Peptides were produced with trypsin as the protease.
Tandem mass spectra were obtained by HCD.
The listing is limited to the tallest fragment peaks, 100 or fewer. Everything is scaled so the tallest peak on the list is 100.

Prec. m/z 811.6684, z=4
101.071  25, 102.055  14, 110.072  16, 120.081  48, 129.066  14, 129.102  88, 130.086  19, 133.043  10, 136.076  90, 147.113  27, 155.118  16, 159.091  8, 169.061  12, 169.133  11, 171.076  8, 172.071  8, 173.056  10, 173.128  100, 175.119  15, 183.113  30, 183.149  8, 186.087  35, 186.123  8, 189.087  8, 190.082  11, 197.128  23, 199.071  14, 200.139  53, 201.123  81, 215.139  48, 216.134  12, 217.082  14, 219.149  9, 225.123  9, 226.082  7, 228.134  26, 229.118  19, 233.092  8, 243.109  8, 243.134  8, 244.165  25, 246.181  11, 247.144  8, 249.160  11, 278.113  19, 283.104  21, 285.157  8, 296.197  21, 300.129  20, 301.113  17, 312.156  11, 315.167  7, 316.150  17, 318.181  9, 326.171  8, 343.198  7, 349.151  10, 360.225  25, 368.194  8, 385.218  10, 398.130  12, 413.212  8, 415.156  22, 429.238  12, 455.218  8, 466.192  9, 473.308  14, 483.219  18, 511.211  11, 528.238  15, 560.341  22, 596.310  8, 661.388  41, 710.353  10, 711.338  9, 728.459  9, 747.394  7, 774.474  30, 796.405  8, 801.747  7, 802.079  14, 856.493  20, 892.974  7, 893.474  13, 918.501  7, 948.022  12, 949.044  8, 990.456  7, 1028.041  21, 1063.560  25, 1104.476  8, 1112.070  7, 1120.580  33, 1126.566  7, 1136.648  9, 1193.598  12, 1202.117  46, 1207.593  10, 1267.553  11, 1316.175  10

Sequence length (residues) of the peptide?
28 residues long.

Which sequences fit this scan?
1) LSLDGQNIYNAC(cam)C(cam)TLRIDFSKLTSLNVK - 99%

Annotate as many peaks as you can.
101.071 Q immonium, 120.081 F immonium, 129.102 y1-H2O, 130.086 y1-NH3, 133.043 C(cam) immonium, 136.076 Y immonium, 147.113 y1, 171.076 int(TS-H2O), 173.056 int(DG), 173.128 a2, 183.113 b2-H2O, 186.087 int(GQ), 189.087 int(TS), 197.128 int(TL-H2O), 200.139 int(NI-CO), 201.123 b2, 215.139 int(TL), 216.134 int(SK), 228.134 int(NI), 229.118 int(LD), 243.109 int(QN), 246.181 y2, 278.113 int(YN), 296.197 b3-H2O, 300.129 int(GQN), 301.113 int(DGQ), 315.167 int(SLN), 316.150 int(SLD), 343.198 y3-NH3, 349.151 int(YNA), 360.225 y3, 385.218 int(RID), 413.212 int(GQNI), 415.156 int(DGQN), 429.238 b4, 473.308 y4, 560.341 y5, 596.310 b6-H2O, 661.388 y6, 710.353 b7-H2O, 711.338 b7-NH3, 747.394 y19+++, 774.474 y7, 801.747 y20+++, 802.079 y20+++ M+1, 948.022 y16++, 1028.041 y17++, 1063.560 y18++, 1112.070 y19-NH3++, 1120.580 y19++, 1193.598 y20-NH3++, 1202.117 y20++

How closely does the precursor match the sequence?
The m/z should be 811.6680 in theory, so the error is +0.5 ppm.

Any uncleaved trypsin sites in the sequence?
The peptide has 2, after R16 and K21.